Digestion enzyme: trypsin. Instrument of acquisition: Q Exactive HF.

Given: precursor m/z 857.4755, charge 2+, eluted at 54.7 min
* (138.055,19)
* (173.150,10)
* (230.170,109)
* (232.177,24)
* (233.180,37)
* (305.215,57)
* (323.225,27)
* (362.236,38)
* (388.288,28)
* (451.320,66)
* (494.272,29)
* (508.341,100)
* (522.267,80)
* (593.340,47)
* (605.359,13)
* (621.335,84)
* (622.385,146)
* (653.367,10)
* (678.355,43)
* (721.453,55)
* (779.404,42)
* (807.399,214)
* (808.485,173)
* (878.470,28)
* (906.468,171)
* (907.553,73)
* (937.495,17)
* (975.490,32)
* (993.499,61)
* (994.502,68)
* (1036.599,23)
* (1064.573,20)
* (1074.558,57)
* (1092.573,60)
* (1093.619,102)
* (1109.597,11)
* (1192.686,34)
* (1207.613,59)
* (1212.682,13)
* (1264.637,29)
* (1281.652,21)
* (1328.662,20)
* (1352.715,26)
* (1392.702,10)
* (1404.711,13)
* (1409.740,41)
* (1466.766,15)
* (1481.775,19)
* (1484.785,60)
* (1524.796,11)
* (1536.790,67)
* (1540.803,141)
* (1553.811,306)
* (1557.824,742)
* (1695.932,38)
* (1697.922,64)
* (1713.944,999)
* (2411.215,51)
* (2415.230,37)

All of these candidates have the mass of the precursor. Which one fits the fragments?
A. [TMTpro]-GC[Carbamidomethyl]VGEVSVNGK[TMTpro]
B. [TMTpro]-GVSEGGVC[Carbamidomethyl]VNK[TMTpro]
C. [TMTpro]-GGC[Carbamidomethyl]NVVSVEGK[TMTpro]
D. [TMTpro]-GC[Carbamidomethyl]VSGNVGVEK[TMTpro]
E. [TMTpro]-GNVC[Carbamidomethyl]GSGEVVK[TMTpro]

A, which is [TMTpro]-GC[Carbamidomethyl]VGEVSVNGK[TMTpro].

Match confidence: confident
Peak labels: 451.320 [y1] | 508.341 [y2] | 622.385 [y3] | 721.453 [y4] | 808.485 [y5] | 907.553 [y6] | 1036.599 [y7] | 1093.619 [y8] | 1192.686 [y9] | 1352.715 [y10] | 362.236 [b1] | 522.267 [b2] | 621.335 [b3] | 678.355 [b4] | 807.399 [b5] | 906.468 [b6] | 993.499 [b7] | 1092.573 [b8] | 605.359 [y3-NH3] | 975.490 [b7-H2O] | 1074.558 [b8-H2O] | 494.272 [a2] | 593.340 [a3] | 779.404 [a5] | 878.470 [a6] | 1064.573 [a8] | 1713.944 [parent] | 305.215 [cleaved tag] | 994.502 [b7 13C]